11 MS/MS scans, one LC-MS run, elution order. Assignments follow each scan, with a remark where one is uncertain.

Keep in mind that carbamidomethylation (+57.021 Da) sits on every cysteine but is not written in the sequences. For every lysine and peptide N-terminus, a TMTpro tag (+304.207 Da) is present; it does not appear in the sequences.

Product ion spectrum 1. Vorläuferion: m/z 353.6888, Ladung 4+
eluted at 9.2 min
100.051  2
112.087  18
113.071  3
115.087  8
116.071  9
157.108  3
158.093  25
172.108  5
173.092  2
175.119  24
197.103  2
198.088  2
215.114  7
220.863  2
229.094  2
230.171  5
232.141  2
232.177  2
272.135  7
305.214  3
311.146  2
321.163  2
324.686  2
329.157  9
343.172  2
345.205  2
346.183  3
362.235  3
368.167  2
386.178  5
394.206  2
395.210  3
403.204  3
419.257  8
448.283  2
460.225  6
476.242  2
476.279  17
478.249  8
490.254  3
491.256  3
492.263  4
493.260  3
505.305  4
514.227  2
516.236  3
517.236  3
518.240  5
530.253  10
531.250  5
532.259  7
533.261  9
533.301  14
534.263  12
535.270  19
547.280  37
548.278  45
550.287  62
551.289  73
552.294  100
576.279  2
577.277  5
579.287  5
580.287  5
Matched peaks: -
Best candidate: no peptide assigned

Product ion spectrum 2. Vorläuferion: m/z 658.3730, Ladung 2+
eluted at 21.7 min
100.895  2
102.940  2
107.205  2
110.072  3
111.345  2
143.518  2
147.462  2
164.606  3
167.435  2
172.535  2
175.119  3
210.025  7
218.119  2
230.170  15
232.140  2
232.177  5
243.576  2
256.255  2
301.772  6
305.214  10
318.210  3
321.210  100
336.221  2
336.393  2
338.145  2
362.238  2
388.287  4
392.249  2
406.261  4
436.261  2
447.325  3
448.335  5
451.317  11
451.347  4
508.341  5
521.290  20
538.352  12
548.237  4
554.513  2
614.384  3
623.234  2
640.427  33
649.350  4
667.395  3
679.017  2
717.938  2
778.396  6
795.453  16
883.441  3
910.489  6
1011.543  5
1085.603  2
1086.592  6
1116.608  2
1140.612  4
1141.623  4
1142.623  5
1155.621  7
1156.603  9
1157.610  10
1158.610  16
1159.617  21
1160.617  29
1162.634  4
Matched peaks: y(1) +K (451.317); y(2) +S (538.352); y(3) +E (667.395); y(5) +GA (795.453); y(6) +D (910.489); b(1) +T (406.261); b(2) +D (521.290); b(4) +GA (649.350); b(5) +E (778.396); cleaved tag (305.214)
Best candidate: TDGAESK, moderate, 70%; else none of these, very low, 30%

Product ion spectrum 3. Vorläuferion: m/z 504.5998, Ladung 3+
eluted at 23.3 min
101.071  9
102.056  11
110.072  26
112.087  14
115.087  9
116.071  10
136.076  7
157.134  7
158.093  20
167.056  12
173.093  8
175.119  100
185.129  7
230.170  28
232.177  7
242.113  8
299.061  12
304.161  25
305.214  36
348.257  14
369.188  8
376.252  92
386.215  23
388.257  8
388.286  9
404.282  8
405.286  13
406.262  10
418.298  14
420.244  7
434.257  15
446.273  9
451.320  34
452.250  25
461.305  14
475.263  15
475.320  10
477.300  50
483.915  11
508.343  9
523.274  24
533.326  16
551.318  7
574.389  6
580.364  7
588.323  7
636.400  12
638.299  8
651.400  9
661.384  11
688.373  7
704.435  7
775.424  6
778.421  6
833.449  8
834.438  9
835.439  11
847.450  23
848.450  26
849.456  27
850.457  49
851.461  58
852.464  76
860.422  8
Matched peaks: y(1) +R (175.119); y(3) +PN (386.215); y(4) +H (523.274); y(5) +D (638.299); y(6)^2 +V (369.188); b(1) +I (418.298); b(2) +D (533.326); b(3) +Q (661.384); b(4) +N (775.424); y(1)-17 (158.093); immonium Q (101.071); immonium H (110.072); immonium R-17 (112.087); cleaved tag (305.214)
Best candidate: IDQNVDHPNR, high, 90%

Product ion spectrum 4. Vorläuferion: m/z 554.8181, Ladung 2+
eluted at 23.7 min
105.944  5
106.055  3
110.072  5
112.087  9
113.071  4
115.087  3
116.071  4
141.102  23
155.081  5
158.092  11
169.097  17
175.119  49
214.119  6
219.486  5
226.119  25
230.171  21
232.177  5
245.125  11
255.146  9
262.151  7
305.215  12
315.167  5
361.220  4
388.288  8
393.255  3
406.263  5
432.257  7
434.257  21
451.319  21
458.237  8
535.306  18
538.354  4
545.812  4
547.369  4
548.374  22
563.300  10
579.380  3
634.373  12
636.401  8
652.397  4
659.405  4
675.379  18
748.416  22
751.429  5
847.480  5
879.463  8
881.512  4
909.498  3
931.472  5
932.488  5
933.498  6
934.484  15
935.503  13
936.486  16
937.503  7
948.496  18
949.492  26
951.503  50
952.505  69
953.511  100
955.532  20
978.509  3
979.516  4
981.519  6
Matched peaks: y(1) +R (175.119); y(2) +S (262.151); y(3) +V (361.220); y(6) +TVN (675.379); b(1) +E (434.257); b(2) +T (535.306); b(3) +V (634.373); b(4) +N (748.416); b(5) +V (847.480); y(1)-17 (158.092); y(2)-17 (245.125); y(4)-17 (458.237); a(1) (406.263); parent-18^2 (545.812); int. TVN (315.167); immonium R-17 (112.087); cleaved tag (305.215)
Best candidate: ETVNVSR, high, 85%; else none of these, very low, 15%

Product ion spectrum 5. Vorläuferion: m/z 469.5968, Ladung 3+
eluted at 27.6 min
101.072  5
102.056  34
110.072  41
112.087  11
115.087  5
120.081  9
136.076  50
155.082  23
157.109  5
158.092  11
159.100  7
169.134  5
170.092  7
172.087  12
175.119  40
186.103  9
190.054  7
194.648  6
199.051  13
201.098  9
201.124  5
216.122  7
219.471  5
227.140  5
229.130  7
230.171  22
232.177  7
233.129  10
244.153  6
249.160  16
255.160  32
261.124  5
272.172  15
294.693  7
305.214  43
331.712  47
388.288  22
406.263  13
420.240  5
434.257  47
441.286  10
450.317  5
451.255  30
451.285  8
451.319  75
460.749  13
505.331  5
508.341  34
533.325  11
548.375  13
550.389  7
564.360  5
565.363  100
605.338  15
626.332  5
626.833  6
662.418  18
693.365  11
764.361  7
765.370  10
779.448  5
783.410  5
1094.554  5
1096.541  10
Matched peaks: -
Best candidate: unknown

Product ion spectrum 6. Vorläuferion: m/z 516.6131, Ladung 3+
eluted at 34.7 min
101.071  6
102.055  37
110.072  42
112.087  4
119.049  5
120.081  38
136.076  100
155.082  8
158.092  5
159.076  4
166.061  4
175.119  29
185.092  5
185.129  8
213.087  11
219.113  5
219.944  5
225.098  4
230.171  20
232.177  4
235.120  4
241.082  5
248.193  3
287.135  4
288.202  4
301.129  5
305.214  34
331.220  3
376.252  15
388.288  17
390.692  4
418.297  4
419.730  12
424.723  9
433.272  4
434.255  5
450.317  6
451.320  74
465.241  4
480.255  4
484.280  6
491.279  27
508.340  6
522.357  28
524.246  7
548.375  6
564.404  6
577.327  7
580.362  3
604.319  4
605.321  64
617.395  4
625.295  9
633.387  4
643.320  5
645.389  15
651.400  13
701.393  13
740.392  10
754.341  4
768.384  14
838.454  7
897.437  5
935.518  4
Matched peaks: y(1) +K (451.320); y(2) +A (522.357); y(3) +E (651.400); b(1) +A (376.252); b(2) +D (491.279); b(3) +N (605.321); b(4) +Y (768.384); y(3)-18 (633.387); a(3) (577.327); a(4) (740.392); immonium E (102.055); immonium Y (136.076); cleaved tag (305.214)
Best candidate: ADNYEEAK, very high, 98%

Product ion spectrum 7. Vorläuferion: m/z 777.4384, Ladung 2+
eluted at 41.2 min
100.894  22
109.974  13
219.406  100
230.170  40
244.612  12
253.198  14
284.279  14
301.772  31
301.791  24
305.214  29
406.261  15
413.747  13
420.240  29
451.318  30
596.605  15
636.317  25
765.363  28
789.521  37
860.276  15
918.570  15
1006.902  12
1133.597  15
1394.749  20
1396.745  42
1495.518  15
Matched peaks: y(1) +K (451.318); y(4) +PLQ (789.521); y(5) +E (918.570); b(1) +T (406.261); b(3) +DD (636.317); b(4) +E (765.363); cleaved tag (305.214)
Best candidate: TDDEPLQK, moderate, 70%; else none of these, very low, 30%

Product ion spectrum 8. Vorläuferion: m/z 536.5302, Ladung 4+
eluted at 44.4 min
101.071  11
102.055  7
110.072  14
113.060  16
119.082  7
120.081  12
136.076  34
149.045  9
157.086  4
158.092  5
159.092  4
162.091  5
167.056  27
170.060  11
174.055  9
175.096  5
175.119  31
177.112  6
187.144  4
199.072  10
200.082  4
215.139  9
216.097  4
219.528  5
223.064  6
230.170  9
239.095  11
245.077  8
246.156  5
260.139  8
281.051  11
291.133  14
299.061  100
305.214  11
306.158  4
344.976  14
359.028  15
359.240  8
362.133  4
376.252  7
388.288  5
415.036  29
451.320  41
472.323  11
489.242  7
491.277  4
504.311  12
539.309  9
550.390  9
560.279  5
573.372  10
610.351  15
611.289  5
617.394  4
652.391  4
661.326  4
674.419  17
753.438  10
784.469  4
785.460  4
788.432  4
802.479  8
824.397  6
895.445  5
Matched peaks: -
Best candidate: unassigned

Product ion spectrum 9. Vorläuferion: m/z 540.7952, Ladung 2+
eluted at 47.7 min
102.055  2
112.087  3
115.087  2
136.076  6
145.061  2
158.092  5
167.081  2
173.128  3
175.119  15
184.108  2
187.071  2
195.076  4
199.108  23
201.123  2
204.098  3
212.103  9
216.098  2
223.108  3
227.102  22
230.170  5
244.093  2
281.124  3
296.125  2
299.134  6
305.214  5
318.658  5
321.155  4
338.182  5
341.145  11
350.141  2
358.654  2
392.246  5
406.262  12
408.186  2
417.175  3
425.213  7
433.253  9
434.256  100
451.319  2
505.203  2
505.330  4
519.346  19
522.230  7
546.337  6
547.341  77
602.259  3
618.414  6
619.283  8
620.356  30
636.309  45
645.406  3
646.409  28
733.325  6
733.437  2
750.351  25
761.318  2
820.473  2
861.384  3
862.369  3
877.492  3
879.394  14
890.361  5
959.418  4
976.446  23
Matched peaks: y(2) +AN (204.098); b(1) +S (392.246); b(2) +I (505.330); b(3) +D (620.356); b(4) +I (733.437); b(5) +S (820.473); b(6) +G (877.492); y(2)-17 (187.071); y(3)-17 (244.093); cleaved tag (305.214)
Best candidate: SIDISGAN, moderate, 80%; else none of these, very low, 20%
Likely also present: EIVPENPNSYR/3 at m/z 541.29, with y(1) (175.119); y(2) (338.182); y(3) (425.213); b(2) (547.341); y(5) (636.309); b(3) (646.409); y(6) (750.351); y(7) (879.394); y(8) (976.446)

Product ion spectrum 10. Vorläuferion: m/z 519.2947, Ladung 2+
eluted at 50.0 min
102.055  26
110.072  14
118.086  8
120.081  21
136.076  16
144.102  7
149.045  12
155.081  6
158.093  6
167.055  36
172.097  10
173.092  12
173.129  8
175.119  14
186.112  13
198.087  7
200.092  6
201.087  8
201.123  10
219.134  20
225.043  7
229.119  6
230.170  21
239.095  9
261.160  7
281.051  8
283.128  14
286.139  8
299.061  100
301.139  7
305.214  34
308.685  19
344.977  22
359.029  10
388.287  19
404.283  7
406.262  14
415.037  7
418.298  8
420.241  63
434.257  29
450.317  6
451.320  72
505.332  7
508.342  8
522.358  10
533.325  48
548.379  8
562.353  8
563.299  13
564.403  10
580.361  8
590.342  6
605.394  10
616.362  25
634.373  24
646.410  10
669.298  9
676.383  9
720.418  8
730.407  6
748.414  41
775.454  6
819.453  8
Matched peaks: y(1) +V (118.086); y(2) +T (219.134); b(1) +D (420.241); b(2) +L (533.325); b(3) +T (634.373); b(4) +N (748.414); b(5) +A (819.453); y(2)-18 (201.123); b(3)-18 (616.362); b(4)-18 (730.407); a(2) (505.332); a(4) (720.418); cleaved tag (305.214)
Best candidate: DLTNATV, high, 85%; else none of these, very low, 15%

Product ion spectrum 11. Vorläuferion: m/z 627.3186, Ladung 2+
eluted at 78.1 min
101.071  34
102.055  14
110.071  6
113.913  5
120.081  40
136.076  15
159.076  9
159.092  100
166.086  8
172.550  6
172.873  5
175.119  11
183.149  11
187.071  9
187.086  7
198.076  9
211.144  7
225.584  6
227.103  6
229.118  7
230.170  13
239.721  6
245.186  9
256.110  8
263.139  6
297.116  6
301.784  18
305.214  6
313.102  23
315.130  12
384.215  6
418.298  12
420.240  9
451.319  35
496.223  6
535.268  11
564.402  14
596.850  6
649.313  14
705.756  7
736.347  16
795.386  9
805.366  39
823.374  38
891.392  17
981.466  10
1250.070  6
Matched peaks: y(2) +IL (245.186); b(1) +D (420.240); b(2) +D (535.268); b(3) +N (649.313); b(4) +S (736.347); b(5) +S (823.374); b(5)-18 (805.366); a(5) (795.386); immonium W (159.092); cleaved tag (305.214)
Best candidate: DDNSSWIL, moderate, 80%; else none of these, very low, 20%

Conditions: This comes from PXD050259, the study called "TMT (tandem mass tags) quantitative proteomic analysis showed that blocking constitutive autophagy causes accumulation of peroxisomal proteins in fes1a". Origin (species): Arabidopsis thaliana. The study asks how autophagy contributes to acquired thermotolerance in Arabidopsis lacking the HSP70 co-chaperone FES1a. atg7 and atg7 fes1a seedlings were heat-acclimated, exposed to lethal heat stress and allowed to recover for 24 h, with unstressed seedlings as controls, in three biological replicates. Proteomes were compared by TMT quantitative proteomics. Nine-day-old seedlings were lysed in SDT buffer, digested with trypsin by FASP, and 100 µg peptides per sample were TMT-labelled. The pooled peptides were fractionated and analysed by LC-MS/MS on a Q Exactive HF. Experimental condition: material: seedlings; medium: MS solid medium. The protease here was trypsin. Instrument: Q Exactive HF (fragmentation by HCD).